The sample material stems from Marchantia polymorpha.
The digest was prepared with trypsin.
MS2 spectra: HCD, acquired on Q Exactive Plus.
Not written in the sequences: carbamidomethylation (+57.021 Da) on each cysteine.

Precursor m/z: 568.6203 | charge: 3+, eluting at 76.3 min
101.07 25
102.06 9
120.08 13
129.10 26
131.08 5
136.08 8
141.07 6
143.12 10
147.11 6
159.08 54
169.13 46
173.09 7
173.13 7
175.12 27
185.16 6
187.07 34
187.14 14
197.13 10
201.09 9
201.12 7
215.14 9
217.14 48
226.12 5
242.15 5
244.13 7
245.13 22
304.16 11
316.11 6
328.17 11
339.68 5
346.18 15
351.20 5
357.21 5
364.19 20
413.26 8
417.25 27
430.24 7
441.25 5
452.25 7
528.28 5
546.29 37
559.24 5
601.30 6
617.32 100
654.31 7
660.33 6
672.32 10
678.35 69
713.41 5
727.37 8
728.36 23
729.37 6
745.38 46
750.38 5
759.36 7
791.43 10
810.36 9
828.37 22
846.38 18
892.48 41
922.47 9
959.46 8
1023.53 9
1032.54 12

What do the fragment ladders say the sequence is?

Taking the precursor at m/z 568.6203 with its charge of 3+, we get a neutral mass of 1702.839 Da.

y ladder as read from the C-terminus, with water plus a proton (19.018) as the base:
y1 175.12: +156.10 = R
y2 304.16: +129.04 = E
y3 417.25: +113.09 = L/I
y4 546.29: +129.04 = E
y5 617.32: +71.03 = A
y6 745.38: +128.06 = Q
y? 1032.54: +287.16 = maybe M + R; order not shown
Difference between MH+ and the last y ion: 671.31 = a gap that this step does not resolve

b ladder as read from the N-terminus, with a proton (1.007) as the base:
b? 187.07: +186.06 = maybe W, or A + D, or E + G; order not shown
b? 316.11: +129.04 = E
b? 559.24: +243.13 = maybe D + K, or R + S; order not shown
b? 672.32: +113.08 = L/I
b? 846.38: +174.06 = tentatively S + S
b? 959.46: +113.08 = L/I

Reading, N- to C-terminus: [186.06]E[243.13]L[174.06]LQAELER (unresolved stretches are given as masses). Any L could be I.

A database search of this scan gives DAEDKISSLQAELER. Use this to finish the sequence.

DA accounts for the 186.06 gap (calc. 186.064).
DK accounts for the 243.13 gap (calc. 243.122).
SS accounts for the 174.06 gap (calc. 174.064).
Total: 1702.837 Da calculated, 1702.839 Da from the precursor.

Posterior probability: 99%
Annotated peaks: 175.12 is y1 | 304.16 is y2 | 417.25 is y3 | 546.29 is y4 | 617.32 is y5 | 745.38 is y6 | 1032.54 is y9 | 187.07 is b2 | 316.11 is b3 | 559.24 is b5 | 672.32 is b6 | 846.38 is b8 | 959.46 is b9 | 528.28 is y4-H2O | 727.37 is y6-H2O | 728.36 is y6-NH3 | 364.19 is y6-H2O^2+ | 750.38 is y13-H2O^2+ | 654.31 is b6-H2O | 828.37 is b8-H2O | 159.08 is a2 | 173.09 is int. AE-CO | 173.13 is int. IS-CO | 201.09 is int. AE | 201.12 is int. IS | 242.15 is int. LQ | 244.13 is int. DK | 101.07 is imm(Q) | 102.06 is imm(E)